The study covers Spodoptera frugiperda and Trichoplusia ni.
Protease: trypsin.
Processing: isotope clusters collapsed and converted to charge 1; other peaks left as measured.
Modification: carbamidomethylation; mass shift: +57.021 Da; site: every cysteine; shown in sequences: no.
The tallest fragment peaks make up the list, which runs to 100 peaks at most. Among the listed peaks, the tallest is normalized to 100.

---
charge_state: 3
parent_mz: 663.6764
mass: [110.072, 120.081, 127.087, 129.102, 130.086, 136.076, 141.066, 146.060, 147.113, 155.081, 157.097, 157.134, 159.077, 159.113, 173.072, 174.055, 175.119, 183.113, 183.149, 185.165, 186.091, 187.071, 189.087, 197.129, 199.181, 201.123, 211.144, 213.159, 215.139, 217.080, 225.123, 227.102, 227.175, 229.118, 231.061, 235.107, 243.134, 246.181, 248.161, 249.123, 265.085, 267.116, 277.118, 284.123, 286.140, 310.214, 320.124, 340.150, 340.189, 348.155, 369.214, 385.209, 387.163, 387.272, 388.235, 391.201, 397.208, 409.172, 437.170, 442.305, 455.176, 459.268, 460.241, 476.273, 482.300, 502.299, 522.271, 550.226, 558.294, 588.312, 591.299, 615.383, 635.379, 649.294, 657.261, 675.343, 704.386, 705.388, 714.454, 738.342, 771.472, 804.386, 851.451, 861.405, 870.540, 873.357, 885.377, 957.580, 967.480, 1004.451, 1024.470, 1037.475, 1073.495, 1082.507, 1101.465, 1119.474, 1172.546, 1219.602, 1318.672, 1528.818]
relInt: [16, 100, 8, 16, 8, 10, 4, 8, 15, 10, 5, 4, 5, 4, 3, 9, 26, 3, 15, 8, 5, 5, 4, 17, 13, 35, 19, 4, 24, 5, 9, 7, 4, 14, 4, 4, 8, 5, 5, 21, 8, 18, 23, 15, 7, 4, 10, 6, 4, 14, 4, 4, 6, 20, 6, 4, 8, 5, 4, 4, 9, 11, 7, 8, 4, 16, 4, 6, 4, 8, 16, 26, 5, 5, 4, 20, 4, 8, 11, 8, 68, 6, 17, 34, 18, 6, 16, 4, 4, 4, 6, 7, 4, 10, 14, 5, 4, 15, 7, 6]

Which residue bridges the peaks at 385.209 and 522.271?
A gap of 137.062 fits histidine (H), residue mass 137.059.

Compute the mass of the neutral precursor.
1988.007 Da = 3 × (m/z − 1.00728).

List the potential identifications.
- DLGVHSEM(+15.99)FSVGVIDLVR (99%)

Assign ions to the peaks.
y1 (175.119) | y3 (387.272) | y4 (502.299) | y5 (615.383) | y6 (714.454) | y7 (771.472) | y8 (870.540) | y9 (957.580) | b2 (229.118) | b3 (286.140) | b4 (385.209) | b5 (522.271) | b7 (738.342) | b8 (885.377) | b10 (1119.474) | b10-H2O (1101.465) | a2 (201.123) | imm. H (110.072) | imm. F (120.081)

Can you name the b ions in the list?
b2, b3, b4, b5, b7, b8 and b10.